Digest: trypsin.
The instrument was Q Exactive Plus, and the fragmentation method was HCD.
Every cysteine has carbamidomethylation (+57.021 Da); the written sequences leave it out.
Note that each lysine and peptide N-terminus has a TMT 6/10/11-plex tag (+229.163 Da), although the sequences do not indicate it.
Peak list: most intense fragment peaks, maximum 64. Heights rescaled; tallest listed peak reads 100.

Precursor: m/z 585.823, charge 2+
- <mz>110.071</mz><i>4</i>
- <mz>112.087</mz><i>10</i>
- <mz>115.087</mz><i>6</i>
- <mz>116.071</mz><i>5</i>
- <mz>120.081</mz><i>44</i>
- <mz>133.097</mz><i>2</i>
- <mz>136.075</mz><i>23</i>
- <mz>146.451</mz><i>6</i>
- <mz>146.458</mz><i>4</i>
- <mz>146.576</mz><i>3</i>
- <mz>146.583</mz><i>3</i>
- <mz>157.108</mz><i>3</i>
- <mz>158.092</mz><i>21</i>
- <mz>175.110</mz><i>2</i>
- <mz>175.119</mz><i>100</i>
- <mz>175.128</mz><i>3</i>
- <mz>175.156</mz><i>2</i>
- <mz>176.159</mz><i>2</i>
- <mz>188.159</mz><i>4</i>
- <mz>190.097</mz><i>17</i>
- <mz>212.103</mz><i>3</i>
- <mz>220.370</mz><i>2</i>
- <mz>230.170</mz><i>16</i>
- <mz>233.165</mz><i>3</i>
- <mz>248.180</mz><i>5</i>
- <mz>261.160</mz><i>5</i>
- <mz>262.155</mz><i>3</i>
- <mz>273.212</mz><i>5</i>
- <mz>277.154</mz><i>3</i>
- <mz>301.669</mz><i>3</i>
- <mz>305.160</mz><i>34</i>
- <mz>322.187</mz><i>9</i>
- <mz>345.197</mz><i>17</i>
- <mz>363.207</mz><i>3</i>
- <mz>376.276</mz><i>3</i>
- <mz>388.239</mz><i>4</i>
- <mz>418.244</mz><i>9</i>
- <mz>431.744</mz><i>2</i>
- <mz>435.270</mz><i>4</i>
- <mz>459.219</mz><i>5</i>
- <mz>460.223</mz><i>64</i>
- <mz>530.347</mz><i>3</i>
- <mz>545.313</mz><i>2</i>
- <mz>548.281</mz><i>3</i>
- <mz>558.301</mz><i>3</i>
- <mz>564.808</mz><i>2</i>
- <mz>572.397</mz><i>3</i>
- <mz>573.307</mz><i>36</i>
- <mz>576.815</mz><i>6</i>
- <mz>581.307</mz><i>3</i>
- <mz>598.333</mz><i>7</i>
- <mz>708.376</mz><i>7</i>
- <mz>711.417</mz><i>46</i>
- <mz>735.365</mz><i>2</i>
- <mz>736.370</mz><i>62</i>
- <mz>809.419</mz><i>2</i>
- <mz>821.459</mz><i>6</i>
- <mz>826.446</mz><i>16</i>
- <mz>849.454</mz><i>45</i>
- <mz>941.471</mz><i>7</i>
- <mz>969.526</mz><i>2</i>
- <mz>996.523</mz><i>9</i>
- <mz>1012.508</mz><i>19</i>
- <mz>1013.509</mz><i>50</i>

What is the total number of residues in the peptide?
7 residues.

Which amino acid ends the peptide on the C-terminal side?
R, that is, arginine.

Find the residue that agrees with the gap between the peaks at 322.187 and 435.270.
Observed difference: 113.083. Matching residue: leucine or isoleucine (L/I). Residue mass: 113.084.

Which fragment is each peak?
175.119 -> y1, 460.223 -> b2, 736.370 -> b4, 711.417 -> y5, 849.454 -> b5, 120.081 -> imm(F), 573.307 -> b3, 305.160 -> y2-NH3, 136.075 -> imm(Y), 158.092 -> y1-NH3, 345.197 -> b1, 826.446 -> y6, 230.170 -> tag ion, 112.087 -> imm(R-NH3), 322.187 -> y2, 996.523 -> b6, 418.244 -> y3-NH3, 598.333 -> y4, 708.376 -> a4, 821.459 -> a5, 576.815 -> p-H2O^2+, 261.160 -> internal-LF, 435.270 -> y3, 233.165 -> internal-LF-CO, 157.108 -> y1-H2O, 277.154 -> internal-IY, 581.307 -> y4-NH3, 545.313 -> a3, 809.419 -> y6-NH3

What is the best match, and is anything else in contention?
DDIYLFR - 99%

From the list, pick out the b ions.
b1, b2, b3, b4, b5 and b6.

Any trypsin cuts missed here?
Count: 0.

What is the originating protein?
1,4-alpha-glucan branching enzyme GlgB (glgB, A0A6M4X8Z9), residues 15 to 21.